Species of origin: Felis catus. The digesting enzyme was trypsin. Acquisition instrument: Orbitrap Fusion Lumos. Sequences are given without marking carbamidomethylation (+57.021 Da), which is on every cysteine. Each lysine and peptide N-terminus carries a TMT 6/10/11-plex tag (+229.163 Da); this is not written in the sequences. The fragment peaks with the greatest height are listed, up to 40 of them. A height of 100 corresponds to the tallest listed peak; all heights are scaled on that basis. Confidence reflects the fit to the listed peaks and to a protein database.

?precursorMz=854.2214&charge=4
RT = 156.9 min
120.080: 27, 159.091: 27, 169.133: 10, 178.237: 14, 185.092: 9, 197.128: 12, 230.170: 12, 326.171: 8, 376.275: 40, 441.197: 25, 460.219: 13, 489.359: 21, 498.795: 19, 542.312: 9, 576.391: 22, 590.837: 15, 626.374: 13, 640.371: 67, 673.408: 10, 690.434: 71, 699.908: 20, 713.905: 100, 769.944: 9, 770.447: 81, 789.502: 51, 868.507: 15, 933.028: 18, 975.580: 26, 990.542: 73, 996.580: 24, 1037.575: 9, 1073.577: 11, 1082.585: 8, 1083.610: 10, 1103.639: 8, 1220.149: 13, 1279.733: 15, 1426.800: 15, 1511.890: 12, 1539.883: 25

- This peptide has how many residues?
  Its length is 25 residues.

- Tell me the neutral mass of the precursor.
  That works out to 3412.856 Da: (m/z − 1.00728) × 4.

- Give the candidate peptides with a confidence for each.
  RPVLWDSPVFLPVEDPSFQWVNSLK 0.99

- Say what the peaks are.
  120.080 = immonium F | 159.091 = immonium W | 169.133 = internal PV-CO | 185.092 = internal SP | 197.128 = internal PV | 230.170 = intact tag | 326.171 = internal PVE | 376.275 = y1 | 441.197 = internal PVED | 460.219 = internal PSFQ | 489.359 = y2 | 498.795 = b6++ | 542.312 = b7++ | 576.391 = y3 | 590.837 = b8++ | 640.371 = b9++ | 673.408 = y4-NH3 | 690.434 = y4 | 713.905 = b10++ | 770.447 = b11++ | 789.502 = y5 | 868.507 = b13++ | 933.028 = b14++ | 975.580 = y6 | 990.542 = b15++ | 996.580 = b6 | 1073.577 = b17-H2O++ | 1082.585 = b17++ | 1083.610 = b7 | 1103.639 = y7 | 1220.149 = b19++ | 1279.733 = b9 | 1426.800 = b10 | 1511.890 = a11 | 1539.883 = b11

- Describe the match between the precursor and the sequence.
  theoretical_mz=854.2220; error=-0.7 ppm.

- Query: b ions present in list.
  b6, b7, b8, b9, b10, b11, b13, b14, b15, b17 and b19.